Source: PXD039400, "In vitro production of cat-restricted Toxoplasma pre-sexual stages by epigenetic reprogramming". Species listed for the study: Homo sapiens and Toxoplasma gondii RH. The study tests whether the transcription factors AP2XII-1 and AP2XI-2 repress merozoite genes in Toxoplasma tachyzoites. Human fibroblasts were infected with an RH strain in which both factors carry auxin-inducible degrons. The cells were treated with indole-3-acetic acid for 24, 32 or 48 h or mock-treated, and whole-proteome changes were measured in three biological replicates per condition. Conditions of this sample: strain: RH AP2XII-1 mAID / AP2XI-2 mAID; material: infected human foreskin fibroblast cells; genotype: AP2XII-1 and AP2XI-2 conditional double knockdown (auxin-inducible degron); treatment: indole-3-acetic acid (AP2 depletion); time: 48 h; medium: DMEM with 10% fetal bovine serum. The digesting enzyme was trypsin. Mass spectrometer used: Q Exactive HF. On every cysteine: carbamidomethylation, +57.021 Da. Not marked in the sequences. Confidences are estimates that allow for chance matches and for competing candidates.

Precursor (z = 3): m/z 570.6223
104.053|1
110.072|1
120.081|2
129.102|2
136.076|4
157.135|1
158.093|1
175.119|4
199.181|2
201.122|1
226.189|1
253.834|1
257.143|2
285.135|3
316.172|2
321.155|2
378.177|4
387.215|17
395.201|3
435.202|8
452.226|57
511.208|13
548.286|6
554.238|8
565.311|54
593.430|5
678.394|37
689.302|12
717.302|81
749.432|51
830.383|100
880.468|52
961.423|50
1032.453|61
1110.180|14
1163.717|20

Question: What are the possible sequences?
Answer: HFGPDYLMALLGGYR, probability 0.99

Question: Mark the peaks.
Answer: 830.383 -> b7; 717.302 -> b6; 1032.453 -> b9; 452.226 -> y4; 565.311 -> y5; 880.468 -> y8; 749.432 -> y7; 961.423 -> b8; 678.394 -> y6; 689.302 -> a6; 435.202 -> y4-NH3; 554.238 -> b5; 548.286 -> y5-NH3; 378.177 -> y3-NH3; 136.076 -> Imm-Y; 175.119 -> y1; 395.201 -> y3; 285.135 -> b2; 321.155 -> y2-NH3; 120.081 -> Imm-F; 316.172 -> int. LMA; 257.143 -> a2; 110.072 -> Imm-H; 104.053 -> Imm-M; 158.093 -> y1-NH3

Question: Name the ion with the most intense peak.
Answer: m/z 830.383 represents b7, namely the first 7 residues (HFGPDYL), charge 1+.

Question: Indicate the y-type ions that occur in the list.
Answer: y1, y3, y4, y5, y6, y7 and y8.

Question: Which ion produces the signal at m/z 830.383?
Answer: m/z 830.383, ion b7, the first 7 residues (HFGPDYL), charge 1+.

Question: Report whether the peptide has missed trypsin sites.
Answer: Count: 0.